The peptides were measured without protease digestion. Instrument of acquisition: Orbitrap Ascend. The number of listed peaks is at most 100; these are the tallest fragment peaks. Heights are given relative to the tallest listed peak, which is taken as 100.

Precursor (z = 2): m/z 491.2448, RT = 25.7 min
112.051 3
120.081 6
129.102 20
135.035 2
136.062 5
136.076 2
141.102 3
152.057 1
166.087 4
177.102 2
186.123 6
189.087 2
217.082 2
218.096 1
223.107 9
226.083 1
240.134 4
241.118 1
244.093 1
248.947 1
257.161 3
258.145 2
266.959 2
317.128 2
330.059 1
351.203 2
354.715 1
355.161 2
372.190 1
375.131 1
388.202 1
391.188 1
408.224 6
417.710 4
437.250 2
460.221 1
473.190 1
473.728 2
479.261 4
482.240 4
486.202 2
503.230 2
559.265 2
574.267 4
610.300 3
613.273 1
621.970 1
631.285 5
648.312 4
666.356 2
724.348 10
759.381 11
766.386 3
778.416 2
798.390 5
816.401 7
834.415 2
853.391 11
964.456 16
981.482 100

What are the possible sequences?
KENMAGKGF
Reliability: very high

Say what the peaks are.
166.087 y1, 223.107 y2, 351.203 y3, 408.224 y4, 479.261 y5, 240.134 y5++, 610.300 y6, 724.348 y7, 853.391 y8, 258.145 b2, 372.190 b3, 503.230 b4, 574.267 b5, 631.285 b6, 759.381 b7, 816.401 b8, 241.118 b2-NH3, 355.161 b3-NH3, 486.202 b4-NH3, 613.273 b6-H2O, 798.390 b8-H2O, 482.240 precursor-H2O++, 981.482 precursor, 257.161 AGK internal, 317.128 NMA internal, 375.131 ENM internal, 388.202 MAGK internal, 120.081 F immonium

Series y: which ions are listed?
y1, y2, y3, y4, y5, y6, y7 and y8.

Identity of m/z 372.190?
m/z 372.190, ion b3, the first 3 residues (KEN), charge 1+.

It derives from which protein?
Signal transducer and activator of transcription 3 (STAT3, P40763), residues 551 to 559.

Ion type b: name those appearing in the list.
b2, b3, b4, b5, b6, b7 and b8.